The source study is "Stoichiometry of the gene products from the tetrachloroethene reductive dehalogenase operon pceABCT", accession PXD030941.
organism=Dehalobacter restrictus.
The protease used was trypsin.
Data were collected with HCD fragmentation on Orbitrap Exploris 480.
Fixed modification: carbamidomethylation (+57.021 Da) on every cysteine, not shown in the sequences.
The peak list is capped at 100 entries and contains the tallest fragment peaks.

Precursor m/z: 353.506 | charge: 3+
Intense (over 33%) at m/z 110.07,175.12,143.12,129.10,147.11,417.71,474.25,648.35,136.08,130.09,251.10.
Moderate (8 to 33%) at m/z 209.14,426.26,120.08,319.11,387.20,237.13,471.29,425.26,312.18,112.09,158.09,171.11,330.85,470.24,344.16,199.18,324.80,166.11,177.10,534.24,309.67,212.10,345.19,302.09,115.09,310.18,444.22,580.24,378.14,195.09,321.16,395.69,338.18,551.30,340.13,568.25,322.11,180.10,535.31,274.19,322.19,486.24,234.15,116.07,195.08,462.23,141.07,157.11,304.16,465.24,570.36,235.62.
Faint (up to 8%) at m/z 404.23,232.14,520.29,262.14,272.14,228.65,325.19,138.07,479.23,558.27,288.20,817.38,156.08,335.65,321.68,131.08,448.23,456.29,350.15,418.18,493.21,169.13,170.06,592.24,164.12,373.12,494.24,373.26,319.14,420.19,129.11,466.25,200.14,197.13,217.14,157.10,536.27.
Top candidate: ASDHPFTQR (confidence 0.99)
Mods: none; Calculated mass: 1057.4941 Da; Bonds covered: 5 of 8; Protein match: Ni/Fe-hydrogenase, b-type cytochrome subunit (cybH, A0A857DGM8); Location: 4-12; Protein's organism: Dehalobacter restrictus; Order not shown by the fragments: S2-H4, T7-Q8
Fragment matches:
| m/z | ion |
|---|---|
| 175.12 | y1 |
| 404.23 | y3 |
| 551.30 | y4 |
| 648.35 | y5 |
| 494.24 | y8(2+) |
| 157.11 | y1-18 |
| 158.09 | y1-17 |
| 387.20 | y3-17 |
| 141.07 | b2-18 |
| 319.14 | b6-18(2+) |
| 131.08 | a2 |
| 322.11 | int(SDH-18) |
| 340.13 | int(SDH) |
| 350.15 | int(DHP) |
| 110.07 | immonium H |
| 112.09 | immonium R-17 |
| 120.08 | immonium F |